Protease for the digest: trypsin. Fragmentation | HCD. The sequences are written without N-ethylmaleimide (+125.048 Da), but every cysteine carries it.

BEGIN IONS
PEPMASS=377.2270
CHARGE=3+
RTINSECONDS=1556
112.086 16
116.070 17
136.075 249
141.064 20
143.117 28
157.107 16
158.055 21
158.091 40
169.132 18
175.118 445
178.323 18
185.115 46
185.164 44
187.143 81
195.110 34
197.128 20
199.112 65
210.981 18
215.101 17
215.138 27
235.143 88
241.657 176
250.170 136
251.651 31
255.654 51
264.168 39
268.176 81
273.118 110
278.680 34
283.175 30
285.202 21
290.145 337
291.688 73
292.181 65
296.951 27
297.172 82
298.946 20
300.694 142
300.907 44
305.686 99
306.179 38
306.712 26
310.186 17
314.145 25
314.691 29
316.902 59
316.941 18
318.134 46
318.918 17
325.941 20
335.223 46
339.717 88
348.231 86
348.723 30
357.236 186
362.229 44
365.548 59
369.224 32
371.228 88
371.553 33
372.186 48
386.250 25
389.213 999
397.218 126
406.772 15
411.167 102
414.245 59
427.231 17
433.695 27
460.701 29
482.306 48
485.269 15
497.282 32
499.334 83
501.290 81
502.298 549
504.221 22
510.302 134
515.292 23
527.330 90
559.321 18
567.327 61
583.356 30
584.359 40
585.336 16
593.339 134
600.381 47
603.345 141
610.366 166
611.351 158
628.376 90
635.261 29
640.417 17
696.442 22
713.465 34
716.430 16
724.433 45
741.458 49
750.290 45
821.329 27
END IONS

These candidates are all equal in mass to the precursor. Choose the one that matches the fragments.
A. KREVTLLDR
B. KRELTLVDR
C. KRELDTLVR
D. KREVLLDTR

B, namely KRELTLVDR. Matched b and y ions by option: 6 for A, 16 for B, 8 for C and 5 for D.

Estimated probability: 99%
Annotated peaks: 175.118 = y1, 290.145 = y2, 389.213 = y3, 195.110 = y3++, 502.298 = y4, 251.651 = y4++, 603.345 = y5, 716.430 = y6, 501.290 = y8++, 285.202 = b2, 414.245 = b3, 527.330 = b4, 264.168 = b4++, 628.376 = b5, 314.691 = b5++, 741.458 = b6, 157.107 = y1-H2O, 158.091 = y1-NH3, 273.118 = y2-NH3, 372.186 = y3-NH3, 485.269 = y4-NH3, 585.336 = y5-H2O, 268.176 = b2-NH3, 397.218 = b3-NH3, 199.112 = b3-NH3++, 510.302 = b4-NH3, 255.654 = b4-NH3++, 610.366 = b5-H2O, 611.351 = b5-NH3, 305.686 = b5-H2O++, 306.179 = b5-NH3++, 724.433 = b6-NH3, 362.229 = b6-H2O++, 386.250 = a3, 499.334 = a4, 600.381 = a5, 713.465 = a6, 371.553 = parent-NH3+++, 187.143 = internal LT-CO, 197.128 = internal LT-H2O, 215.101 = internal VD, 215.138 = internal LT, 112.086 = imm R-NH3